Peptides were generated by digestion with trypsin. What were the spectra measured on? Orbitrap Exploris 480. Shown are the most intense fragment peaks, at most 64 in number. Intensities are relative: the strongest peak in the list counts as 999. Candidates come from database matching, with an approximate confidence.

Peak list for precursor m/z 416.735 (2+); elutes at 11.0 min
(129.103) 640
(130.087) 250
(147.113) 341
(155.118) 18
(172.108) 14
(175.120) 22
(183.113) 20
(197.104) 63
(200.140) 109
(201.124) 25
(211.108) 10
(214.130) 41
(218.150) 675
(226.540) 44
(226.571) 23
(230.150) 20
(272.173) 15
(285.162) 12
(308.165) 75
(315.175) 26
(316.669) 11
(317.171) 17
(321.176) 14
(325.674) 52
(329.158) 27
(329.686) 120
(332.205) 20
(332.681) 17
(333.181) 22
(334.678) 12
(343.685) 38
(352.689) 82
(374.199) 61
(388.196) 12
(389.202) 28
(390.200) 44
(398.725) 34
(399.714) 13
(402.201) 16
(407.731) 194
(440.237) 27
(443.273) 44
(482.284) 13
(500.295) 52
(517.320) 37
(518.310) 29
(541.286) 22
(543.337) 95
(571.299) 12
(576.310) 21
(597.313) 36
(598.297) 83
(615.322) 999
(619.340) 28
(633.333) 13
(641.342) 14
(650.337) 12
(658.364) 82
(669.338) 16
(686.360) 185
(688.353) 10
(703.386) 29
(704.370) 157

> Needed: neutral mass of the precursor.
Result 831.455 Da; calc: (m/z − 1.00728) × 2.

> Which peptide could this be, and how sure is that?
GRTKGDAK
Probability correct: 0.99

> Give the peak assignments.
129.103 y1-18 | 130.087 y1-17 | 147.113 y1 | 197.104 b2-17 | 200.140 y2-18 | 201.124 y2-17 | 214.130 b2 | 218.150 y2 | 230.150 internal-TK | 308.165 b6^2+ | 315.175 b3 | 333.181 y3 | 334.678 b7-18^2+ | 343.685 b7^2+ | 390.200 y4 | 402.201 internal-TKGD | 407.731 precursor-18^2+ | 443.273 b4 | 482.284 b5-18 | 500.295 b5 | 597.313 b6-18 | 598.297 b6-17 | 615.322 b6 | 619.340 y6 | 658.364 a7 | 669.338 b7-17 | 686.360 b7

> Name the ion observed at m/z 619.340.
m/z: 619.340 | Ion: y6 | Description: the last 6 residues (TKGDAK), charge 1+

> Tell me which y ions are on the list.
y1, y2, y3, y4 and y6.

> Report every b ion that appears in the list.
b2, b3, b4, b5, b6 and b7.

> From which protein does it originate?
Large ribosomal subunit protein uL16 (rplP, H9UD90), residues 15 to 22.